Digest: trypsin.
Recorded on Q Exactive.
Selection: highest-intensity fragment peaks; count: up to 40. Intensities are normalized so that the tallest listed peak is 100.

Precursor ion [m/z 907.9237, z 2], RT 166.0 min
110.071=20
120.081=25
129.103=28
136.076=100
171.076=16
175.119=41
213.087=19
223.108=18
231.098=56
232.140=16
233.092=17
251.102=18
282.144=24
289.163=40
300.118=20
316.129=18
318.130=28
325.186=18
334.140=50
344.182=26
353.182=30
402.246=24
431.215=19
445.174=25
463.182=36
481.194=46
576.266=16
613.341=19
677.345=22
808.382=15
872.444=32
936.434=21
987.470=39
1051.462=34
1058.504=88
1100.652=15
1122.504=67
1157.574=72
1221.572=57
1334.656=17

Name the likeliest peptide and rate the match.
{"YSTEIVADQMQM[+15.9949]LGGR": "90%", "YSTEIVADQM[+15.9949]QMLGGR": "5%"}
The fragments leave the site open.

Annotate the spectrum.
175.12	y1
232.14	y2
289.16	y3
402.25	y4
677.35	y6
808.38	y7
936.43	y8
1051.46	y9
1122.50	y10
1221.57	y11
1334.66	y12
251.10	b2
481.19	b4
613.34	y6-CH4SO
872.44	y8-CH4SO
987.47	y9-CH4SO
1058.50	y10-CH4SO
1157.57	y11-CH4SO
233.09	b2-H2O
334.14	b3-H2O
463.18	b4-H2O
576.27	b5-H2O
223.11	a2
213.09	int. TE-H2O
231.10	int. TE
300.12	int. STE-H2O
318.13	int. STE
344.18	int. TEI
431.22	int. STEI
136.08	immonium Y

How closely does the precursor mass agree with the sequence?
The theoretical m/z is 907.9242, which gives an error of -0.6 ppm.

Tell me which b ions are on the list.
b2 and b4.

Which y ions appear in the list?
y1, y2, y3, y4, y6, y7, y8, y9, y10, y11 and y12.

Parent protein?
Single-stranded DNA-binding protein (ssb, P66847), residues 97 to 112.